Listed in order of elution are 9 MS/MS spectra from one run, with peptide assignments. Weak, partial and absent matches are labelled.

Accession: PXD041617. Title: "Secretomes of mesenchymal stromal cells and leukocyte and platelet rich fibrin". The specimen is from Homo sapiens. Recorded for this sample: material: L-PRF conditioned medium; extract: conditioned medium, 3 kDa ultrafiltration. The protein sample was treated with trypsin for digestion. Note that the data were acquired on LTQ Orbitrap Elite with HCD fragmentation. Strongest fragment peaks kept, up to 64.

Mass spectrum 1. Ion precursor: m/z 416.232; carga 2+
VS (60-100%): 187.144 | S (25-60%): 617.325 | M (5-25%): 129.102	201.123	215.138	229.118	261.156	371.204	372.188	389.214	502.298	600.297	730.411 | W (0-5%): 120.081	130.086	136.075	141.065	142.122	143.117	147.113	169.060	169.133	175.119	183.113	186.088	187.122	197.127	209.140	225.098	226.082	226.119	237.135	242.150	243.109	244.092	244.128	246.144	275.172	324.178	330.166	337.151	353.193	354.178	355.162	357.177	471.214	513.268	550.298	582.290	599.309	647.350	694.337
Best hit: TLDIQNK [99%]
Backbone bonds with an ion: 6 of 6; Protein match: Apolipoprotein B-100 (APOB, P04114); Location: 1093-1099
Peak identities: 129.102 -> y1-H2O, 130.086 -> y1-NH3, 147.113 -> y1, 187.144 -> a2, 197.127 -> b2-H2O, 201.123 -> int(LD-CO), 215.138 -> b2, 229.118 -> int(LD), 242.150 -> int(IQ), 243.109 -> int(QN), 244.128 -> y2-NH3, 261.156 -> y2, 330.166 -> b3, 357.177 -> int(DIQ), 371.204 -> y3-H2O, 372.188 -> y3-NH3, 389.214 -> y3, 502.298 -> y4, 599.309 -> y5-H2O, 600.297 -> y5-NH3, 617.325 -> y5, 730.411 -> y6

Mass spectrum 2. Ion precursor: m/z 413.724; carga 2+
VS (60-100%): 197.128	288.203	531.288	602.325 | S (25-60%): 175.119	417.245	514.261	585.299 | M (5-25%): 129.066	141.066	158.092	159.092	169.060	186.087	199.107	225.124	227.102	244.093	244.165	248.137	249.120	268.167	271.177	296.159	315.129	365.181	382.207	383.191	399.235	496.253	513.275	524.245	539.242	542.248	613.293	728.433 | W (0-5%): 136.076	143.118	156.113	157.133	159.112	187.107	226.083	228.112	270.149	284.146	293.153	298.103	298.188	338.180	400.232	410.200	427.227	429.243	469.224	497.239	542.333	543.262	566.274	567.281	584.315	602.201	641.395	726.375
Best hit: [Glu->pyro-Glu]-ELANELR [75%]
Peak identities: 158.092 -> y1-NH3, 175.119 -> y1, 186.087 -> int(AN), 197.128 -> a2, 225.124 -> b2, 226.083 -> int(NE-H2O), 244.093 -> int(NE), 268.167 -> a3, 271.177 -> y2-NH3, 288.203 -> y2, 293.153 -> y5-NH3²⁺, 296.159 -> b3, 315.129 -> int(ANE), 382.207 -> a4, 399.235 -> y3-H2O, 410.200 -> b4, 417.245 -> y3, 513.275 -> y4-H2O, 514.261 -> y4-NH3, 531.288 -> y4, 539.242 -> b5, 584.315 -> y5-H2O, 585.299 -> y5-NH3, 602.325 -> y5

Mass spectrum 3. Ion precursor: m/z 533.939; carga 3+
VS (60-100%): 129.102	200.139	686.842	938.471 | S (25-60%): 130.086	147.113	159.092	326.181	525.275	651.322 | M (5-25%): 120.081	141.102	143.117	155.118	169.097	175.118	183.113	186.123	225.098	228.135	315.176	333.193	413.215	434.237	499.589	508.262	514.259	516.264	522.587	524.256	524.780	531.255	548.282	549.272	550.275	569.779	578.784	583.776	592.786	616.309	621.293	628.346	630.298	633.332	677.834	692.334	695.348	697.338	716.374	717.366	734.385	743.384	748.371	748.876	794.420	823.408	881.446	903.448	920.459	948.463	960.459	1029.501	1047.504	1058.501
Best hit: NLASRPYTFHSHGI [99%]
Backbone bonds with an ion: 8 of 13; Protein match: Ceruloplasmin (CP, P00450); Location: 111-124
Peak identities: 120.081 -> imm. F, 200.139 -> a2, 228.135 -> b2, 315.176 -> int(ASR), 326.181 -> y3, 413.215 -> y4, 525.275 -> b5-NH3, 550.275 -> y5, 651.322 -> y11²⁺, 677.834 -> y12-H2O²⁺, 686.842 -> y12²⁺, 697.338 -> y6, 734.385 -> y13-H2O²⁺, 743.384 -> y13²⁺, 1058.501 -> y9

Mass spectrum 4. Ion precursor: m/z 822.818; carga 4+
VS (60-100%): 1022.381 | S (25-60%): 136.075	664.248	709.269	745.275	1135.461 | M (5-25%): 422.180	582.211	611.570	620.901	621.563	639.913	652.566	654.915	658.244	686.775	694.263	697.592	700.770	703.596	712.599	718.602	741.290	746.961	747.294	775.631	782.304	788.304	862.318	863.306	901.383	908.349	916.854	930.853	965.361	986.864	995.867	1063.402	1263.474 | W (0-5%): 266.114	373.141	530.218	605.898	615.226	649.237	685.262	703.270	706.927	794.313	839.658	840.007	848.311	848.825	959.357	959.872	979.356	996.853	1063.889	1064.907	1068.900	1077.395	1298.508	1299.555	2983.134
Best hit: not identified

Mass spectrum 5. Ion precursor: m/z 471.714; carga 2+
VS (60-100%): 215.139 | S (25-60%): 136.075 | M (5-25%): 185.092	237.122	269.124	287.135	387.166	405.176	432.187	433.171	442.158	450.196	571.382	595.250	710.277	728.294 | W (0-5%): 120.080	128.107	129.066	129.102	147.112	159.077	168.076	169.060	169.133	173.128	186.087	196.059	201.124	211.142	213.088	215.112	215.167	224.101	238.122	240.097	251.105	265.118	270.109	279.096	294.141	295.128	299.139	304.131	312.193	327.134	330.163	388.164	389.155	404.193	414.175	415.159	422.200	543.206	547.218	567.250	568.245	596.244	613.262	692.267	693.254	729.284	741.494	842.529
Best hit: QGTYYDPV [98%]
Backbone bonds with an ion: 5 of 7; Protein match: Latent-transforming growth factor beta-binding protein 1 (LTBP1, Q14766); Location: 1454-1461
Peak identities: 136.075 -> imm. Y, 159.077 -> int(GT), 168.076 -> b2-H2O, 169.060 -> b2-NH3, 185.092 -> int(DP-CO), 186.087 -> b2, 213.088 -> int(DP), 215.139 -> y2, 237.122 -> int(TY-CO), 265.118 -> int(TY), 269.124 -> b3-H2O, 270.109 -> b3-NH3, 279.096 -> int(YD), 287.135 -> b3, 299.139 -> int(YY-CO), 327.134 -> int(YY), 330.163 -> y3, 422.200 -> a4, 432.187 -> b4-H2O, 433.171 -> b4-NH3, 442.158 -> int(YYD), 450.196 -> b4, 543.206 -> int(TYYD), 595.250 -> b5-H2O, 613.262 -> b5, 710.277 -> b6-H2O, 728.294 -> b6

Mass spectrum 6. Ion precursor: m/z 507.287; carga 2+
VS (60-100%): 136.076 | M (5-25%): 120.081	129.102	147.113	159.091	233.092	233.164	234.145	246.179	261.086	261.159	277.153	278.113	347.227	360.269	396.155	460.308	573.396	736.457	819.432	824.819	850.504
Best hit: YNYLILSK [99%]
Backbone bonds with an ion: 7 of 7; Protein match: Complement C5 (C5, P01031); Location: 499-506
Peak identities: 129.102 -> y1-H2O, 136.076 -> imm. Y, 147.113 -> y1, 234.145 -> y2, 261.086 -> b2-NH3, 277.153 -> int(YL), 278.113 -> b2, 347.227 -> y3, 460.308 -> y4, 573.396 -> y5, 736.457 -> y6, 850.504 -> y7

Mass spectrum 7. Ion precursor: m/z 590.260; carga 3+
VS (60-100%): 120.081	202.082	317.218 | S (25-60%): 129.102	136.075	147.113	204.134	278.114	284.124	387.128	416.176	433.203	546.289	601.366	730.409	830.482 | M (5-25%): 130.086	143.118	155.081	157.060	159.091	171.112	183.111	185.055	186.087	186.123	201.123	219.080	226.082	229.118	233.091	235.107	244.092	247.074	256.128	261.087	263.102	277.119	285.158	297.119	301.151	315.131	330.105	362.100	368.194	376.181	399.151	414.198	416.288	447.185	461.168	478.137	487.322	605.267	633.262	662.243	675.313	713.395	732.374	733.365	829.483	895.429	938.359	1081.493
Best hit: N[Ammonia-loss]YC[Carbamidomethyl]GLPGEYWLGNDK [60%]
Peak identities: 129.102 -> y1-H2O, 130.086 -> y1-NH3, 136.075 -> imm. Y, 147.113 -> y1, 159.091 -> imm. W, 233.091 -> a2, 261.087 -> b2, 284.124 -> int(PGE), 285.158 -> int(LGN), 376.181 -> y3, 416.176 -> y4-NH3, 433.203 -> y4, 447.185 -> int(PGEY), 478.137 -> b4, 546.289 -> y5, 633.262 -> int(PGEYW), 732.374 -> y6, 895.429 -> y7, 1081.493 -> y9

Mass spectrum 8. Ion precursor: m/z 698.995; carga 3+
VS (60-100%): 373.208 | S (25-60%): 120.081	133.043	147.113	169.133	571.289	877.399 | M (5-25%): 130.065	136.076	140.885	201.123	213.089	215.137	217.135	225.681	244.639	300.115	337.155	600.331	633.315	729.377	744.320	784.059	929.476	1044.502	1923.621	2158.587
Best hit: LMC[Carbamidomethyl]FSIDSPDSLENIPEK [90%]
Backbone bonds with an ion: 7 of 17
Peak identities: 120.081 -> imm. F, 133.043 -> imm. C(cam), 147.113 -> y1, 201.123 -> int(SI), 213.089 -> int(PD), 217.135 -> a2, 373.208 -> y3, 571.289 -> y10²⁺, 600.331 -> y5, 729.377 -> y6, 929.476 -> y8, 1044.502 -> y9

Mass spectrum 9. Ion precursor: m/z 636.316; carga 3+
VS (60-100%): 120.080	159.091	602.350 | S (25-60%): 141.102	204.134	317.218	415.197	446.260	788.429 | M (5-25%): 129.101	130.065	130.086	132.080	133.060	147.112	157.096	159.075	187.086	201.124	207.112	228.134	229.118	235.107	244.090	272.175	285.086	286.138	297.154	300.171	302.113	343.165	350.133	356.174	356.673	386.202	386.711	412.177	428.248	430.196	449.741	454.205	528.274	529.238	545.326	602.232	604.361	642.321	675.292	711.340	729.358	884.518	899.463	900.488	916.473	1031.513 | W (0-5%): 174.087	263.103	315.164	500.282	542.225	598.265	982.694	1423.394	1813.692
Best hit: IWDINSFDQWGVELGK [99%]
Backbone bonds with an ion: 12 of 15; Protein match: Glucose-6-phosphate isomerase (GPI, P06744); Location: 504-519
Peak identities: 120.080 -> imm. F, 129.101 -> y1-H2O, 130.086 -> y1-NH3, 147.112 -> y1, 157.096 -> int(GV), 159.091 -> imm. W, 201.124 -> int(DI-CO), 204.134 -> y2, 207.112 -> int(SF-CO), 228.134 -> int(IN), 229.118 -> int(DI), 235.107 -> int(SF), 263.103 -> int(FD), 272.175 -> a2, 286.138 -> int(GVE), 297.154 -> int(INS-H2O), 300.171 -> b2, 302.113 -> int(WD), 315.164 -> int(INS), 317.218 -> y3, 350.133 -> int(SFD), 386.202 -> y7-NH3²⁺, 415.197 -> b3, 428.248 -> y4-H2O, 430.196 -> int(DINS), 446.260 -> y4, 449.741 -> y8-H2O²⁺, 529.238 -> int(WDIN), 545.326 -> y5, 602.350 -> y6, 642.321 -> b5, 711.340 -> b6-H2O, 729.358 -> b6, 788.429 -> y7, 899.463 -> y8-NH3, 1031.513 -> y9